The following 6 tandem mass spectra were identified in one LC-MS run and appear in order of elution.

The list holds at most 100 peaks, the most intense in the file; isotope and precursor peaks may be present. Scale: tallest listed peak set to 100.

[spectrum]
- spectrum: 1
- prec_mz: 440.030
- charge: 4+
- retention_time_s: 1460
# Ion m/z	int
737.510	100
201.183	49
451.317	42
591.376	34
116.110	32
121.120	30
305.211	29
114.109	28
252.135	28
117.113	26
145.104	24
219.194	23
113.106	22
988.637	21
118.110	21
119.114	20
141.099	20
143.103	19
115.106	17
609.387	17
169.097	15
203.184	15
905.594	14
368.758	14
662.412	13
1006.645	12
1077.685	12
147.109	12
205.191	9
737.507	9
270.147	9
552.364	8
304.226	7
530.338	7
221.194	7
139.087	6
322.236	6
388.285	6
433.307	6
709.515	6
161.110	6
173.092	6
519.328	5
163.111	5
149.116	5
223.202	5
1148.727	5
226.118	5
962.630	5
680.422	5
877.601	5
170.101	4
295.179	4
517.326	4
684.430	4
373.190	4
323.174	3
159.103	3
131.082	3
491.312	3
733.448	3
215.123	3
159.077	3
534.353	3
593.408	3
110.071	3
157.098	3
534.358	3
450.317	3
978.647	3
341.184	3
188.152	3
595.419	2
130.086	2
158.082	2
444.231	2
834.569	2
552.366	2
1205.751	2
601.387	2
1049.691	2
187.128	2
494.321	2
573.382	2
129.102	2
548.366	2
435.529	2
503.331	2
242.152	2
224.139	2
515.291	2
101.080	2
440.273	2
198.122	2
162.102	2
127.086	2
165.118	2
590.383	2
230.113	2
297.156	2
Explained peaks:
reporter	113.106
reporter	114.109
reporter	115.106
reporter	116.110
reporter	117.113
reporter	118.110
reporter	119.114
reporter	121.120
internal AGT	230.113
intact tag	305.211
y(1)-H2O	433.307
prec-H2O^4+	435.529
y(1)	451.317
b(5)-H2O^2+	530.338
y(2)-H2O	534.358
y(2)	552.366
y(3)-H2O	591.376
y(3)	609.387
y(4)-H2O	662.412
y(4)	680.422
a(1)	709.515
y(5)-H2O	733.448
b(1)	737.510
b(2)	834.569
a(3)	877.601
b(3)	905.594
a(4)	978.647
b(4)-H2O	988.637
b(4)	1006.645
a(5)	1049.691
b(5)	1077.685
b(6)	1148.727
b(7)	1205.751
Proposed sequence: [iTRAQ8plex]-K[iTRAQ8plex]PATAAGTK[iTRAQ8plex], 99%

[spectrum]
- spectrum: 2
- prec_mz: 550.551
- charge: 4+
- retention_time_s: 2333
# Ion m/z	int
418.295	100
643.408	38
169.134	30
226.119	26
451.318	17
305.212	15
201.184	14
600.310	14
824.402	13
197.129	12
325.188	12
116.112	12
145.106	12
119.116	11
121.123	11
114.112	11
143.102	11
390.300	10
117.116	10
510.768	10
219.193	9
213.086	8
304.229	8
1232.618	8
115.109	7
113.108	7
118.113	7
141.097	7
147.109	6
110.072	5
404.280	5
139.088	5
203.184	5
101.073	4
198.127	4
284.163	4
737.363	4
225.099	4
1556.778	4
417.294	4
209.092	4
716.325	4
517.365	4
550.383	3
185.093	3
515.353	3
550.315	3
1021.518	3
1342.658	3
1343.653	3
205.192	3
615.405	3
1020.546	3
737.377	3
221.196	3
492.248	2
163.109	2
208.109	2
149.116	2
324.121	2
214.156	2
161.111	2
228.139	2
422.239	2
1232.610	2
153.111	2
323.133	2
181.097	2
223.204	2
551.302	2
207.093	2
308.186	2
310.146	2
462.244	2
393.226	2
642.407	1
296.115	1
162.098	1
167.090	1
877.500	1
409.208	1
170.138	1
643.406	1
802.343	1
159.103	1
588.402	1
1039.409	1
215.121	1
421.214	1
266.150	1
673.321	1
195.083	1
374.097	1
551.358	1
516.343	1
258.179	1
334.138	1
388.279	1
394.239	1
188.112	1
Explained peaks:
imm. H	110.072
reporter	113.108
reporter	114.112
reporter	115.109
reporter	116.112
reporter	117.116
reporter	118.113
reporter	119.116
reporter	121.123
internal PV-CO	169.134
internal PV-CO isotope	170.138
internal PD-CO	185.093
internal PV	197.129
internal PD	213.086
internal SH	225.099
internal PQ	226.119
internal PVS-H2O	266.150
internal PVS	284.163
intact tag	305.212
internal QPV	325.188
internal SHC[Methylthio]	374.097
a(1)	390.300
internal PDPV	409.208
b(1)	418.295
internal PQPV	422.239
y(1)	451.318
y(5)^2+	462.244
y(6)^2+	510.768
b(2)	515.353
y(2)	600.310
a(3)	615.405
b(3)	643.408
y(3)	737.377
y(4)	824.402
y(6)	1020.546
y(8)	1232.610
y(9)-H2O	1342.658
y(9)-H2O isotope	1343.653
y(11)	1556.778
Proposed sequence: [iTRAQ8plex]-LPQPVQPDPVSHC[Methylthio]K[iTRAQ8plex], 99%

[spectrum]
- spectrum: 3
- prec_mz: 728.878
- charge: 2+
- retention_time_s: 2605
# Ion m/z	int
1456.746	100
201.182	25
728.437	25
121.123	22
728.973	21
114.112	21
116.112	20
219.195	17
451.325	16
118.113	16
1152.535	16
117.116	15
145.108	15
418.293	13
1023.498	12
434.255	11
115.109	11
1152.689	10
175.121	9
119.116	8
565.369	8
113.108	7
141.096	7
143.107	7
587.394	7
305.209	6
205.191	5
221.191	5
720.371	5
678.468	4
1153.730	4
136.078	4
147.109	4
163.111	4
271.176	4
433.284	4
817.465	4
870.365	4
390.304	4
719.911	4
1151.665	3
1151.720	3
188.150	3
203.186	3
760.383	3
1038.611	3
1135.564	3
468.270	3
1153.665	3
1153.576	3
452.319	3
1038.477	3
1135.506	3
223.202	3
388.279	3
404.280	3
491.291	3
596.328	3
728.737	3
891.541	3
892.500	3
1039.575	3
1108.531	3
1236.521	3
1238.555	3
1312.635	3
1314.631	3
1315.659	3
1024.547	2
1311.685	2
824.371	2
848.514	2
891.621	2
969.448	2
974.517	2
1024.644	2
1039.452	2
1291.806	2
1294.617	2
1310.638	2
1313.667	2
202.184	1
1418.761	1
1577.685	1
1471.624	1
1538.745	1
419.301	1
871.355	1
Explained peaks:
reporter	113.108
reporter	114.112
reporter	115.109
reporter	116.112
reporter	117.116
reporter	118.113
reporter	119.116
reporter	121.123
y(1)	175.121
y(2)-NH3	271.176
b(1)	434.255
y(5)	587.394
prec-NH3^2+	720.371
y(7)	817.465
b(5)	870.365
b(6)	969.448
y(9)	1023.498
b(7)-H2O	1038.477
prec	1456.746
Proposed sequence: [iTRAQ8plex]-EGC[Methylthio]TEVSLLR, 90%

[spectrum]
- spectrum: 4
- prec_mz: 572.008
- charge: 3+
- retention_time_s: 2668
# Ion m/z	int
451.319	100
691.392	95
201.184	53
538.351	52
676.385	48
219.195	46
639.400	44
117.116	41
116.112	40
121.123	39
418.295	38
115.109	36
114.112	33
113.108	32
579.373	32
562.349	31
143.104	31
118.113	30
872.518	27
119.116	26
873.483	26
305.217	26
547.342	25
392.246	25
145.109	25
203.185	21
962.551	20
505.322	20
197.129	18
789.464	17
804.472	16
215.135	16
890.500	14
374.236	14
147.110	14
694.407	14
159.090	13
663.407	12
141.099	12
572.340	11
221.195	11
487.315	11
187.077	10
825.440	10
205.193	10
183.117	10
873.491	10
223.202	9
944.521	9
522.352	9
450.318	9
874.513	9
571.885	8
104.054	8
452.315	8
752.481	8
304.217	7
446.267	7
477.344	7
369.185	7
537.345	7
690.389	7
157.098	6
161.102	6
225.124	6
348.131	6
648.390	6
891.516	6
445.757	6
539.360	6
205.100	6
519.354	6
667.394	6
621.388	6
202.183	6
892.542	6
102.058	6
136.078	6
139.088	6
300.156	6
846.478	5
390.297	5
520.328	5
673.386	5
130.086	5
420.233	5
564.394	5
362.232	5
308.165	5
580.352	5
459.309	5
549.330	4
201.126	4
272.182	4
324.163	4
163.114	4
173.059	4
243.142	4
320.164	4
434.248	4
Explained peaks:
reporter	113.108
reporter	114.112
reporter	115.109
reporter	116.112
reporter	117.116
reporter	118.113
reporter	119.116
reporter	121.123
internal LGE	300.156
b(1)	392.246
y(1)	451.319
b(2)-H2O	487.315
b(2)	505.322
y(2)	538.351
b(3)	562.349
y(3)-H2O	621.388
y(3)	639.400
b(4)-H2O	673.386
b(4)	691.392
y(4)	752.481
b(5)	804.472
b(6)-H2O	873.491
b(6)	891.516
y(6)-H2O	892.542
b(7)	962.551
Proposed sequence: [iTRAQ8plex]-SLGEISALTSK[iTRAQ8plex], 99%

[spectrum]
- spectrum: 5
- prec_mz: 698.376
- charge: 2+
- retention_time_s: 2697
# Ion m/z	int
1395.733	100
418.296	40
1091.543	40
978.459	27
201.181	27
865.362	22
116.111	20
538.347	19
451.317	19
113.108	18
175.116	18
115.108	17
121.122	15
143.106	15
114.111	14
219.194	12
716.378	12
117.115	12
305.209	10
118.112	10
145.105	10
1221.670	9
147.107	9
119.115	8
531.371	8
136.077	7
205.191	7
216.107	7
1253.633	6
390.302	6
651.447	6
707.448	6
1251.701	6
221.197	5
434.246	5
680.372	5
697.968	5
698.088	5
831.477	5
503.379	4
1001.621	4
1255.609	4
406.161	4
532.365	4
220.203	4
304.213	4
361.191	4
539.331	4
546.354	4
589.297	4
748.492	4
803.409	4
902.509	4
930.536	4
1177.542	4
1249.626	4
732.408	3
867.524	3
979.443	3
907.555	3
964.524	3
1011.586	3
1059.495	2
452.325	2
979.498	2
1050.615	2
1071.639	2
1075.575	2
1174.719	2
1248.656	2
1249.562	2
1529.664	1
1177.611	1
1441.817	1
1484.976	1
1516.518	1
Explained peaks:
reporter	113.108
reporter	114.111
reporter	115.108
reporter	116.111
reporter	117.115
reporter	118.112
reporter	119.115
reporter	121.122
y(1)	175.116
a(1)	390.302
b(1)	418.296
a(2)	503.379
b(2)	531.371
b(3)	680.372
y(8)	716.378
y(9)	865.362
b(7)	964.524
y(10)	978.459
prec	1395.733
Proposed sequence: [iTRAQ8plex]-LLC[Methylthio]GGGIAADR, 95%

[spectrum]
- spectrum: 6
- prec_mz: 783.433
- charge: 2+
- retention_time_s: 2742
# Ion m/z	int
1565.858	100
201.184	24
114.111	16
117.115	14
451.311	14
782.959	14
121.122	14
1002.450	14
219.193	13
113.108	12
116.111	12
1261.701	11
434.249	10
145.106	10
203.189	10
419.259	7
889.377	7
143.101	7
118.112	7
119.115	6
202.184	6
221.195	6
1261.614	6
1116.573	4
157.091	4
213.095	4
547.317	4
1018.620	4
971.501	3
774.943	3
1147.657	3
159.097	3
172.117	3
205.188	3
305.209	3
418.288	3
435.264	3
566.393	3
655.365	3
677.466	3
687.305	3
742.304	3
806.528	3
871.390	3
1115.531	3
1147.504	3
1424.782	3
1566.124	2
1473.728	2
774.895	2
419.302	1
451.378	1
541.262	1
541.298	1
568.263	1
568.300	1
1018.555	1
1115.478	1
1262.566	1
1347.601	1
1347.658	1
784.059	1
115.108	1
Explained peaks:
reporter	113.108
reporter	114.111
reporter	115.108
reporter	116.111
reporter	117.115
reporter	118.112
reporter	119.115
reporter	121.122
intact tag	305.209
b(1)	419.259
y(1)	451.311
b(2)	568.263
y(3)	677.466
b(4)	742.304
b(5)-H2O	871.390
b(5)	889.377
b(6)	1002.450
b(7)	1115.531
Proposed sequence: [iTRAQ8plex]-NC[Methylthio]SSFLIK[iTRAQ8plex], 90%

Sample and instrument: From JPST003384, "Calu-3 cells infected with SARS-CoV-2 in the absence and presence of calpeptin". Biological source: Homo sapiens. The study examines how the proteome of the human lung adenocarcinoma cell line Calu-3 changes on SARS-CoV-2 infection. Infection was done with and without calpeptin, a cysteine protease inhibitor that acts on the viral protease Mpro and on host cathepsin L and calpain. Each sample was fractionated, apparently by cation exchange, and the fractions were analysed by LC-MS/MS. Proteolytic enzyme: trypsin. Source instrument: TripleTOF 5600.